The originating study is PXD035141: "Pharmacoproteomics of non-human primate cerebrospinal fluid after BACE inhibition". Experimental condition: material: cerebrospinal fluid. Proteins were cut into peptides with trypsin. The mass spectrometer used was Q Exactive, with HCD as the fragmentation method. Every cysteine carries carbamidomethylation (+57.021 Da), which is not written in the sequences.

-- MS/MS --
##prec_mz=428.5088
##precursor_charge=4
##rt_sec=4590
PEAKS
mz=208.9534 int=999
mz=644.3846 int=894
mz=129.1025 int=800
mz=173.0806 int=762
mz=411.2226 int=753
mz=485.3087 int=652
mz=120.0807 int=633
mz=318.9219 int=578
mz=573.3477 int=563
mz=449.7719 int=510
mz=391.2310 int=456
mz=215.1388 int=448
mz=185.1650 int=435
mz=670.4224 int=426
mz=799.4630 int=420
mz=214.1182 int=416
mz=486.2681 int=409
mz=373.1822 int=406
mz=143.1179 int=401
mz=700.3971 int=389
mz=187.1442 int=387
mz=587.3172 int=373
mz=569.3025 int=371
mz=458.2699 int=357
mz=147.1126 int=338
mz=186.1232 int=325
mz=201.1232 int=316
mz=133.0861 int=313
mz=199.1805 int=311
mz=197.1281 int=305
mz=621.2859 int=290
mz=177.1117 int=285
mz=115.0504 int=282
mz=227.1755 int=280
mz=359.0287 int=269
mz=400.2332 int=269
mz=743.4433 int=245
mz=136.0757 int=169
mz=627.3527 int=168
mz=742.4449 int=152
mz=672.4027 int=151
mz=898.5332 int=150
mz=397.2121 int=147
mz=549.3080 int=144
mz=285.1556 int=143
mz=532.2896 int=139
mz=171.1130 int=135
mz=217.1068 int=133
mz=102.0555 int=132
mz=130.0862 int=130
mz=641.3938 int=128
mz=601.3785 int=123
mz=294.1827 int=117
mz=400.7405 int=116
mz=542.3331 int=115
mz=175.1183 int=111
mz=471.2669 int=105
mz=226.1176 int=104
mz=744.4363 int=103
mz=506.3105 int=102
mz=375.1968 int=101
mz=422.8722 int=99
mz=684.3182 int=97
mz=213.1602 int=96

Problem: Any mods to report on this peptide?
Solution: No, none.

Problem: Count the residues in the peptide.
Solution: 15 residues long.

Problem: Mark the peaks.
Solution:
* 102.0555 = imm(E)
* 129.1025 = y1-18
* 130.0862 = y1-17
* 147.1126 = y1
* 285.1556 = b5-18^2
* 373.1822 = b3
* 391.2310 = y7-18^2
* 400.2332 = y7^2
* 449.7719 = y8^2
* 458.2699 = a4
* 485.3087 = y4
* 486.2681 = b4
* 506.3105 = y9^2
* 569.3025 = b5-18
* 587.3172 = b5
* 670.4224 = y6
* 672.4027 = a6
* 700.3971 = b6
* 799.4630 = y7
* 898.5332 = y8

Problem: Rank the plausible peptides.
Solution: RESLTLIVEGKPQIK
ID confidence: 0.99

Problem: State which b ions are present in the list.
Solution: b3, b4, b5 and b6.

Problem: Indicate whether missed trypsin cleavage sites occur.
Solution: Yes, 1: after R1.